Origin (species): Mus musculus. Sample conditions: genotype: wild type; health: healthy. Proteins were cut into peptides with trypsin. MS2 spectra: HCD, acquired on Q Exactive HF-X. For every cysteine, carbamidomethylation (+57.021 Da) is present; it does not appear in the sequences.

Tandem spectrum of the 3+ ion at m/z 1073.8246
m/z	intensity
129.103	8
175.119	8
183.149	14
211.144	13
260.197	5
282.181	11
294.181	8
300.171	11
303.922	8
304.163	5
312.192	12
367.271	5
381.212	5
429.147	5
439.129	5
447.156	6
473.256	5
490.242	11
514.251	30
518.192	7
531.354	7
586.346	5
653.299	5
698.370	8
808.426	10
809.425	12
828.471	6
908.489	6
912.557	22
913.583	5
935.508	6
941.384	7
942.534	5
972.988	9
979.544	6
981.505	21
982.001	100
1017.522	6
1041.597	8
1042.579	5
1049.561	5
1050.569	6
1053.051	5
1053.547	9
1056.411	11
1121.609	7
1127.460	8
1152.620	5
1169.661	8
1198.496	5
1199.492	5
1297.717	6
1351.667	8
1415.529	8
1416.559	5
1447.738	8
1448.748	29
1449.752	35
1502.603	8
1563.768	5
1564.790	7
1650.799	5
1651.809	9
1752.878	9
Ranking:
#1 MNKVIEINPYLLGTMSGCAADCQYWER: 0.90
Elemental formula: C139H215N37O43S4
Calculated monoisotopic mass: 3218.4657 Da
Precursor error: -4.3 ppm
Backbone bonds with an ion: 13 of 26
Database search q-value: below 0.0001
Protein: Proteasome subunit beta type-8 (Psmb8, P28063)
Residues: 103-129
Residues whose order the peaks leave open: M1-V4, E6-I7, N8-M15, G17-C18, C22-Q23
Peak labels: 175.119 (y1), 304.163 (y2), 473.256 (b4), 490.242 (y3), 586.346 (b5), 653.299 (y4), 828.471 (b7), 941.384 (y6), 1056.411 (y7), 1127.460 (y8), 1198.496 (y9), 1199.492 (y9 13C), 1297.717 (b11-H2O), 1415.529 (y11), 1502.603 (y12)
Apparently also in the isolation window: LAPITSDPTEAAAVGAVEASFK [z=2] - 282.181 (b3), 294.181 (y2), 381.212 (y3), 698.370 (b7), 808.426 (y8), 1049.561 (y11), 1447.738 (y15)